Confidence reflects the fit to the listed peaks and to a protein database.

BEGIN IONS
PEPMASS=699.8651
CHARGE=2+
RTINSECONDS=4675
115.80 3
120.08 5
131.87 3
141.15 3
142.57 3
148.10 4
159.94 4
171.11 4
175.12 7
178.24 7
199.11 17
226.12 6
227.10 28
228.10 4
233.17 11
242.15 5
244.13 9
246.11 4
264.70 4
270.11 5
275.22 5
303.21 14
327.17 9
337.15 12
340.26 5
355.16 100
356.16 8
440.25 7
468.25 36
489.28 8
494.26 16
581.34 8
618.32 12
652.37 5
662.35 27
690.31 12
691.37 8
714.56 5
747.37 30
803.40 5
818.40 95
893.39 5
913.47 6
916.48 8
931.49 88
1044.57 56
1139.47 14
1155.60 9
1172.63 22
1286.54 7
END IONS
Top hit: (+26)-EAQLLAEEADRK
Assignment confidence: 90%
Mods: an acetaldehyde adduct on the N-terminus
Calculated mass: 1397.7151 Da
Precursor error: +0.4 ppm
Intensity explained: 72%
Bonds covered: 8 of 11
From protein: Tropomyosin isoforms a/b/d/f (lev-11, Q22866)
Protein's organism: Caenorhabditis elegans
Order not shown by the fragments: E1-A2, A9-D10, R11-K12
Peak annotations:
mz,ion
199.11,a2
227.10,b2
242.15,int(QL)
303.21,y2
327.17,a3
337.15,b3-H2O
355.16,b3
440.25,a4
468.25,b4
489.28,y4
618.32,y5
652.37,b6
747.37,y6
818.40,y7
913.47,y8-H2O
931.49,y8
1044.57,y9
1155.60,y10-NH3
1172.63,y10

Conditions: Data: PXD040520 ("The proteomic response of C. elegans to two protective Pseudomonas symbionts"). The sample analysed here came from Caenorhabditis elegans. Conditions of this sample: material: whole body; genotype: wild type; treatment: Escherichia coli OP50 (control); time: 12 h post L4 (young adult); medium: peptone-free medium plates. Digestion was done with trypsin. These are HCD spectra acquired on Orbitrap Fusion Lumos.